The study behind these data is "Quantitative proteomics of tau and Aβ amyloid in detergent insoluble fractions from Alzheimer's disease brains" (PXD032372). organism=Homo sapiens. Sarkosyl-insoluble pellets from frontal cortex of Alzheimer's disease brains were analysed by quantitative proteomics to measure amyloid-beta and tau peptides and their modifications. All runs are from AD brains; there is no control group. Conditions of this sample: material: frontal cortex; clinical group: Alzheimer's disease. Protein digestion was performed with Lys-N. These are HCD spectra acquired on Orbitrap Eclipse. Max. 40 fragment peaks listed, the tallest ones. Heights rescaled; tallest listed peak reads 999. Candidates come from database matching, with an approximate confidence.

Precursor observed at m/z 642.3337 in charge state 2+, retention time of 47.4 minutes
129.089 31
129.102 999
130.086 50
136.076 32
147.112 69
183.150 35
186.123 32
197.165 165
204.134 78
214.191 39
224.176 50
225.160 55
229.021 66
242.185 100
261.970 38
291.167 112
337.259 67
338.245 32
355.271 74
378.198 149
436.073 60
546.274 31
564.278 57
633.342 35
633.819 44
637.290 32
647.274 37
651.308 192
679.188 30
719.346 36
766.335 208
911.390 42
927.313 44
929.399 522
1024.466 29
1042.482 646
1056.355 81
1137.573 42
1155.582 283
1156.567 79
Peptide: KLIYDSWSSGK
Match confidence: confident
Calculated mass: 1282.6558 Da
Bonds covered: 9 of 10
From protein: Ketimine reductase mu-crystallin (CRYM, Q14894)
Species: Homo sapiens
Residues the ladder does not order: K1-L2
Ion assignments: 129.102 y1-H2O | 130.086 y1-NH3 | 136.076 imm Y | 147.112 y1 | 186.123 y2-H2O | 204.134 y2 | 214.191 a2 | 224.176 b2-H2O | 225.160 b2-NH3 | 242.185 b2 | 291.167 y3 | 337.259 b3-H2O | 338.245 b3-NH3 | 355.271 b3 | 378.198 y4 | 546.274 y5-H2O | 564.278 y5 | 633.819 prec-NH3^2 | 651.308 y6 | 766.335 y7 | 911.390 y8-H2O | 929.399 y8 | 1024.466 y9-H2O | 1042.482 y9